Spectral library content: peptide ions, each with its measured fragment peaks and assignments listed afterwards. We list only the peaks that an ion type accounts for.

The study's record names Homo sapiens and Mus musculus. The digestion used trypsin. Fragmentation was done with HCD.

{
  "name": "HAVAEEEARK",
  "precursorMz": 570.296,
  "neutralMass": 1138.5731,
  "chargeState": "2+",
  "masses": [1002.525, 993.464, 965.477, 931.485, 832.416, 761.385, 632.330, 561.294, 374.247, 308.173, 290.161, 209.104, 181.109, 147.112, 130.086, 129.102, 112.087, 110.071],
  "heights": [33, 6, 9, 57, 20, 11, 6, 13, 5, 16, 7, 57, 13, 34, 25, 62, 5, 100],
  "assignment": ["y9", "b9", "a9", "y8", "y7", "y6", "y5", "precursor-H2O++", "y3", "b3", "b3-H2O", "b2", "a2", "y1", "y1-NH3", "y1-H2O", "immonium R-NH3", "immonium H"]
}
Confidence: very likely

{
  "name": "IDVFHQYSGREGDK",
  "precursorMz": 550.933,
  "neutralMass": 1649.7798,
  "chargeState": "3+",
  "masses": [1176.542, 1039.480, 1022.462, 1021.470, 911.416, 769.354, 760.844, 760.347, 748.359, 711.839, 662.307, 661.329, 588.773, 520.244, 511.729, 474.896, 328.188, 285.134, 266.124, 229.118, 201.123, 147.112, 136.076, 130.086, 129.102, 120.081, 110.071],
  "heights": [13, 51, 14, 9, 52, 100, 17, 10, 26, 36, 46, 13, 65, 9, 11, 11, 9, 20, 16, 37, 36, 20, 15, 17, 21, 34, 61],
  "assignment": ["y10", "y9", "y9-NH3", "y9-H2O", "y8", "y13++", "y13-NH3++", "y13-H2O++", "y7", "y12++", "y11++", "y6", "y10++", "y9++", "y9-NH3++", "y12+++", "b3", "int FH", "int HQ", "b2", "a2", "y1", "immonium Y", "y1-NH3", "y1-H2O", "immonium F", "immonium H"]
}
Confidence: near certain